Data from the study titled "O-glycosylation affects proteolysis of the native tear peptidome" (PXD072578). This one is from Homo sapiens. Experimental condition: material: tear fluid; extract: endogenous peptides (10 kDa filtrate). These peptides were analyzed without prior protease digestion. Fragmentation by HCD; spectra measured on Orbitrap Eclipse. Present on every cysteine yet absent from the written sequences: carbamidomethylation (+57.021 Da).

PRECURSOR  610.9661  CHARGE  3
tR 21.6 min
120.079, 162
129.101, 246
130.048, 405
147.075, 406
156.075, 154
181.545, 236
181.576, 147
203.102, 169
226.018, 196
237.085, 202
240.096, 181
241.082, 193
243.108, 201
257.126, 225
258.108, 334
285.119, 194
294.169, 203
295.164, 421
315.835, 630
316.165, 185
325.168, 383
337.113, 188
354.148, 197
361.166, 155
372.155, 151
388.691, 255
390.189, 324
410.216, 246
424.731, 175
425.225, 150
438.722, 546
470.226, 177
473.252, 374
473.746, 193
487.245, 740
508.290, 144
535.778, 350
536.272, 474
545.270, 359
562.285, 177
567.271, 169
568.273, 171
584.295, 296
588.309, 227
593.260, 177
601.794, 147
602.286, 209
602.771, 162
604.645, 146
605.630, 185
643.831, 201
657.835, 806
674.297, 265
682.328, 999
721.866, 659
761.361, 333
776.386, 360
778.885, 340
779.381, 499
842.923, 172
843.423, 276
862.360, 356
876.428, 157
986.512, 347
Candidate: GGHHRHPPPPPFQNQQ 99%
PTMs: none; Molecular formula: C81H115N29O21; Error: -3.1 ppm; Explained intensity: 48%; Backbone bonds with an ion: 11 of 15; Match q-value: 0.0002; Taxon: Homo sapiens; Residues whose order the peaks leave open: G1-R5
Peak identities:
* 120.079 = Imm-F
* 130.048 = y1-17
* 147.075 = y1
* 243.108 = internal QN
* 257.126 = y2-18
* 258.108 = y2-17
* 294.169 = internal HR
* 372.155 = y3-17
* 390.189 = b7^2
* 438.722 = b8^2
* 487.245 = b9^2
* 535.778 = b10^2
* 545.270 = b5
* 584.295 = b11^2
* 657.835 = b12^2
* 682.328 = b6
* 721.866 = b13^2
* 761.361 = y6
* 778.885 = b14^2
* 779.381 = b7
* 842.923 = b15^2
* 843.423 = b15^2 13C
* 876.428 = b8